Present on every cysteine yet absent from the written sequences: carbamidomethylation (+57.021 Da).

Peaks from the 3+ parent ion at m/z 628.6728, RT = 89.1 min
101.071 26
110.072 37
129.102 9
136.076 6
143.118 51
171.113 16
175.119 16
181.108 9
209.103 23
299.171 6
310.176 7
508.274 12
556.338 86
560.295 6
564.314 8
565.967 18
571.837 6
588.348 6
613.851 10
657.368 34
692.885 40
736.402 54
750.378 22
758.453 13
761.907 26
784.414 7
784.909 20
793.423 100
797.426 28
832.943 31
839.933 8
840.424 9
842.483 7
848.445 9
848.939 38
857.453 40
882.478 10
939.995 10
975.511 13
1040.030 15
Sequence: GLQNSASDLRGQLQQLR (high)
Elemental formula: C77H134N28O27
Calculated mass: 1882.9973 Da
Intensity explained: 63%
Backbone bonds with an ion: 9 of 16
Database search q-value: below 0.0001
Protein: SRC kinase signaling inhibitor 1 (Srcin1, Q9QWI6)
Position in protein: 723-739
Protein's organism: Mus musculus
Observed mass: 1882.997 Da
Residues the ladder does not order: G1-L2, L9-R10, G11-L16
Fragment ions: 101.071 = imm. Q; 143.118 = a2; 171.113 = b2; 175.119 = y1; 299.171 = b3; 556.338 = y9++; 613.851 = y10++; 657.368 = y11++; 692.885 = y12++; 736.402 = y13++; 784.414 = y14-H2O++; 784.909 = y14-NH3++; 793.423 = y14++; 842.483 = y7; 848.445 = y15-H2O++; 848.939 = y15-NH3++; 857.453 = y15++
Probably co-isolated: HALLEADVAAHQDRIDGITIQAR (4+, m/z 629.09): 209.103 = b2; 564.314 = b5; 588.348 = y5; 750.378 = b7; 758.453 = y7

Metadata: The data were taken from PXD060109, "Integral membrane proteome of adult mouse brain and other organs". The sample was taken from Mus musculus. Sample conditions: genotype: wild type; material: forebrain; extract: integral membrane fraction (carbonate-extracted); time: adult. Digest: trypsin.